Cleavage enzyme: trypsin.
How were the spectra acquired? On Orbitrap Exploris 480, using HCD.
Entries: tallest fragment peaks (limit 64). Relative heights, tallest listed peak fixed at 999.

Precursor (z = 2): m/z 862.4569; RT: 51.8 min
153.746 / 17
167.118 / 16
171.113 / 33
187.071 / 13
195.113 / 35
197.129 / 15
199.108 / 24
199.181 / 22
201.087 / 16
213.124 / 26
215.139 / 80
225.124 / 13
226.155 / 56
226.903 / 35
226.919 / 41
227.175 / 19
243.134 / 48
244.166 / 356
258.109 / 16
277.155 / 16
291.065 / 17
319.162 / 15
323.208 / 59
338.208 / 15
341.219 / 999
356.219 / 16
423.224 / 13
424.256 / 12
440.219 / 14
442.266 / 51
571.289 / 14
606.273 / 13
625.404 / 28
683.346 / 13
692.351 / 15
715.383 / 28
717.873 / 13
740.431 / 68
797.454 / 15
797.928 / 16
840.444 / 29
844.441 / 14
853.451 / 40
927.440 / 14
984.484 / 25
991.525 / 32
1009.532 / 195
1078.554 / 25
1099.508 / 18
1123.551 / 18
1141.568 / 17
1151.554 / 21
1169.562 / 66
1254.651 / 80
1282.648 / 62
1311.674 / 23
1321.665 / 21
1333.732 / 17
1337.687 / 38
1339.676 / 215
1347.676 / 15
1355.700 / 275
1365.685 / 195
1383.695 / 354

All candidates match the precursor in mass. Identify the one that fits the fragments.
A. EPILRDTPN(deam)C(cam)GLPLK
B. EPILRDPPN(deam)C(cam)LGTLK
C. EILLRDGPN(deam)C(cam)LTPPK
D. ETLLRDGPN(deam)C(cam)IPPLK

C
Matched fragment ions of the b and y series: 1 for A, 1 for B, 17 for C and 1 for D.

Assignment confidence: confident, 99%
Marked peaks:
ion	m/z
int(PP-CO)	167.118
int(TP-CO)	171.113
int(PP)	195.113
int(TP)	199.108
int(IL-CO)	199.181
a2	215.139
b2-H2O	225.124
y2-H2O	226.155
int(IL)	227.175
b2	243.134
y2	244.166
y3-H2O	323.208
b3-H2O	338.208
y3	341.219
b3	356.219
y4-H2O	424.256
y4	442.266
b5	625.404
b12-H2O^2	683.346
b12^2	692.351
y6	715.383
b6	740.431
b7	797.454
y14^2	797.928
precursor-H2O^2	853.451
y9	984.484
b9-H2O	991.525
b9	1009.532
y10	1099.508
a10	1141.568
b10-H2O	1151.554
b10	1169.562
a11	1254.651
b11	1282.648
a12	1355.700
b12-H2O	1365.685
b12	1383.695